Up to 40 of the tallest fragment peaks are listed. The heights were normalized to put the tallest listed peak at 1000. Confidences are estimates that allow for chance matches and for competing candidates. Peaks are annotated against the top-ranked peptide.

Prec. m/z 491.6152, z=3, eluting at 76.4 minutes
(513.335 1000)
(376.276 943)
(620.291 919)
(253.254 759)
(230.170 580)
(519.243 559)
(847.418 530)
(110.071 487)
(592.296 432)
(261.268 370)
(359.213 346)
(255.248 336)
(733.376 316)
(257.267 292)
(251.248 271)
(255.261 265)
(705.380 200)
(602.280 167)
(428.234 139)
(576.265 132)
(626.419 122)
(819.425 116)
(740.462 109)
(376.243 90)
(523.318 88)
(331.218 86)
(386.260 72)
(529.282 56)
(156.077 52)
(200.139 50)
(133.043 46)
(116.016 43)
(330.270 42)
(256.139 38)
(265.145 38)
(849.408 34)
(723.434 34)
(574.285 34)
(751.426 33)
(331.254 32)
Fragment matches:
y1+	376.276
y2+	513.335
y3+	626.419
y4+	740.462
b1+	359.213
b2+	519.243
b3+	620.291
b4+	733.376
b5+	847.418
y4-NH3+	723.434
b3-H2O+	602.280
a1+	331.218
a3+	592.296
a4+	705.380
a5+	819.425
imm H	110.071
imm C(cam)	133.043
tag ion	230.170
Interpretation: [+229.1629]-EC[+57.0215]TINIHK[+229.1629] (almost certain)
Modifications: a TMT 6/10/11-plex tag on the N-terminus, carbamidomethylation on C2 and a TMT 6/10/11-plex tag on K8
Theoretical neutral mass: 1471.8223 Da
Precursor mass error: +1.0 ppm
Backbone bonds with an ion: 7 of 7
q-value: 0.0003
Observed mass: 1471.824 Da

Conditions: The analysed material came from Mytilus galloprovincialis. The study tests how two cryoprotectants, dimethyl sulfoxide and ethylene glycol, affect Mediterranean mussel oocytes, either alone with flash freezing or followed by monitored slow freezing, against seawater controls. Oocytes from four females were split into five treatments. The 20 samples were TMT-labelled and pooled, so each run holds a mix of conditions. Recorded for this sample: material: oocytes; multiplexed conditions: seawater control, DMSO 1.5 M, ethylene glycol 1.5 M, each cryoprotectant with flash freezing or monitored slow freezing; fraction: 4. Cleaved with trypsin. The mass spectrometer was LTQ Orbitrap Elite.